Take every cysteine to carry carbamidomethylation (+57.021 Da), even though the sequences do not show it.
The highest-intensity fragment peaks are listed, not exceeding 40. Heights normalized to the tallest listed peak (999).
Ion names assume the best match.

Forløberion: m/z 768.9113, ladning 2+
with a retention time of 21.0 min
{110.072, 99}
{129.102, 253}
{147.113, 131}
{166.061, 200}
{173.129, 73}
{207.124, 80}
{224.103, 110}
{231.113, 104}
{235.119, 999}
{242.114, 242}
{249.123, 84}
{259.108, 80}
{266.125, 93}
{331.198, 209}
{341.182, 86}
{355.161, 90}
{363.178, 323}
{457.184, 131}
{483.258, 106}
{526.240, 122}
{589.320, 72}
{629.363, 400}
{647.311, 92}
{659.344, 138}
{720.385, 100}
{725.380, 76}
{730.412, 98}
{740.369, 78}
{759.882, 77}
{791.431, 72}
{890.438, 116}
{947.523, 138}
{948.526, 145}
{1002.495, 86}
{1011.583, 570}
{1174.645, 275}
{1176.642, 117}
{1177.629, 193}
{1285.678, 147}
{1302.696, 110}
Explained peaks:
m/z 235.119: b2
m/z 1011.583: y9
m/z 629.363: y5
m/z 363.178: b3
m/z 1174.645: y10
m/z 129.102: y1-H2O
m/z 1285.678: y11-NH3
m/z 147.113: y1
m/z 526.240: b4
m/z 1302.696: y11
m/z 483.258: int PEQK
m/z 720.385: y12(2+)
m/z 110.072: imm. H
m/z 730.412: y6
m/z 266.125: int HQ
m/z 355.161: int PEQ
m/z 207.124: a2
Candidate: PHQYPALTPEQKK
Confidence in the match: very high
Could also be: nothing close
Modifications: none; Molecular formula: C70H109N19O20; Precursor error: -1.0 ppm; Explained intensity: 60%; Bond coverage: 7 of 12; Stretches of unproven order: P5-L7, P9-K12

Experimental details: This sample is of Sus scrofa domesticus origin. Cleavage enzyme: trypsin. Fragmentation: HCD; instrument: Q Exactive HF.